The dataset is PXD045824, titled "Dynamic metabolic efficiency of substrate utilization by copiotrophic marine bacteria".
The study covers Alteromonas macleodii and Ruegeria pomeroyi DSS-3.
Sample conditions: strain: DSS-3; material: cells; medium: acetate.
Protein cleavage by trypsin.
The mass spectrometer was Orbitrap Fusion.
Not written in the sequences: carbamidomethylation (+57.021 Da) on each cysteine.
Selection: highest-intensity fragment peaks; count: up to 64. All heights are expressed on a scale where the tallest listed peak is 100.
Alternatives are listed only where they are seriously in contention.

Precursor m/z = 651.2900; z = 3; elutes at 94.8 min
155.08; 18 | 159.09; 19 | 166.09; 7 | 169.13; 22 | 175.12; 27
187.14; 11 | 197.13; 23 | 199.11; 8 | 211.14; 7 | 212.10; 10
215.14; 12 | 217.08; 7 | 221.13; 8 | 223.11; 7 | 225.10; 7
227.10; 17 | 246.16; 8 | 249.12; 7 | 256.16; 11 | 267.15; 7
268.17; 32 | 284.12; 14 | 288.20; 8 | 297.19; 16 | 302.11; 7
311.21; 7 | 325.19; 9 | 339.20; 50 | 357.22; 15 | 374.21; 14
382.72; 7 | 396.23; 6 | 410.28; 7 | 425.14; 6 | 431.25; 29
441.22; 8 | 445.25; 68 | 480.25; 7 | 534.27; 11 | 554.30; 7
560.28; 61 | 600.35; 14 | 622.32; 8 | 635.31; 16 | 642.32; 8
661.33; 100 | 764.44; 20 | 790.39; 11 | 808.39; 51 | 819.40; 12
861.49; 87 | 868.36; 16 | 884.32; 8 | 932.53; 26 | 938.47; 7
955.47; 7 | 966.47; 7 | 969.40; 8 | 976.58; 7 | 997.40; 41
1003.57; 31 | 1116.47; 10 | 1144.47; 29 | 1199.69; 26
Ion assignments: 159.09 imm(W); 175.12 y1; 246.16 y2; 374.21 y3; 425.14 int HGDD; 445.25 y4; 560.28 y5; 661.33 y6; 790.39 y7-H2O; 808.39 y7; 868.36 b8; 955.47 y8; 969.40 a9; 997.40 b9; 1116.47 a10; 1144.47 b10
Top hit: LGWSHGDDEFFTDAQAR
Confidence in the match: almost certain
Calculated monoisotopic mass: 1950.8497 Da; Bond coverage: 9 of 16; Protein match: Glutamate--tRNA ligase 2 (gltX2, Q5LRH2); Protein positions: 269-285; Taxon: Ruegeria pomeroyi; Measured neutral mass: 1950.848 Da